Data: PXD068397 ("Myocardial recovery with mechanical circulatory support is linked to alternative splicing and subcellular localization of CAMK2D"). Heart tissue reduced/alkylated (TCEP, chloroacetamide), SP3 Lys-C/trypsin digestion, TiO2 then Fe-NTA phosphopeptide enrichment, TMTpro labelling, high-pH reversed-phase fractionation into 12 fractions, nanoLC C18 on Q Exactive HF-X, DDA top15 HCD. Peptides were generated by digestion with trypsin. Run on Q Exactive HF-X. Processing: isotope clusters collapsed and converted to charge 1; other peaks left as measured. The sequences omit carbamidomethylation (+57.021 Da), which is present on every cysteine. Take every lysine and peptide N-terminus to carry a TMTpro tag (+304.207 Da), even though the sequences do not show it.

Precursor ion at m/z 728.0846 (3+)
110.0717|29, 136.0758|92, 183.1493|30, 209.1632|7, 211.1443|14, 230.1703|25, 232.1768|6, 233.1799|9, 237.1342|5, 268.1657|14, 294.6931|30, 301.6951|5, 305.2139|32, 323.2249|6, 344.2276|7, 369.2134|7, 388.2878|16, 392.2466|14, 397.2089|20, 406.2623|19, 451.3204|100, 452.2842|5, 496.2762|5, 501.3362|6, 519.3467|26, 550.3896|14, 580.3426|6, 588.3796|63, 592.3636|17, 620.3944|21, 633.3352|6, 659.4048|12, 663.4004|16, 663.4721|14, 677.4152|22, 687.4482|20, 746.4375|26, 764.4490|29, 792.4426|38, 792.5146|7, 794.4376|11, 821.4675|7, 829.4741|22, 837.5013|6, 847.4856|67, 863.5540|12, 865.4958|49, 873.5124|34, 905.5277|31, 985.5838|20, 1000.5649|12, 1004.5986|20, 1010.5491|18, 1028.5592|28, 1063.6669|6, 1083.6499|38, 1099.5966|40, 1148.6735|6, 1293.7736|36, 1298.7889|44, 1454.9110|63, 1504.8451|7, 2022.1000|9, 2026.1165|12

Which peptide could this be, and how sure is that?
TITGSTYAPIGEVHK (confident, 99%)

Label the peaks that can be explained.
110.0717: immonium H; 136.0758: immonium Y; 183.1493: internal PI-CO; 211.1443: internal PI; 237.1342: internal VH; 268.1657: internal PIG; 294.6931: y2^2+; 305.2139: intact tag; 344.2276: y3^2+; 397.2089: internal PIGE; 406.2623: b1; 451.3204: y1; 496.2762: internal PIGEV; 501.3362: b2-H2O; 519.3467: b2; 588.3796: y2; 620.3944: b3; 633.3352: internal PIGEVH; 659.4048: b4-H2O; 677.4152: b4; 687.4482: y3; 746.4375: b5-H2O; 764.4490: b5; 837.5013: a6; 847.4856: b6-H2O; 865.4958: b6; 873.5124: y5; 1000.5649: a7; 1010.5491: b7-H2O; 1028.5592: b7; 1083.6499: y7; 1099.5966: b8

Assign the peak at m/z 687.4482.
mz=687.4482; ion=y3; description=the last 3 residues (VHK), charge 1+

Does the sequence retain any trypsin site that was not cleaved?
No missed cleavages.

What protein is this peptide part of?
Sarcoplasmic/endoplasmic reticulum calcium ATPase 2 (ATP2A2, P16615), residues 383 to 397.

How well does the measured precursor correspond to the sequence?
Error in ppm: +1.3 (calculated m/z 728.0836).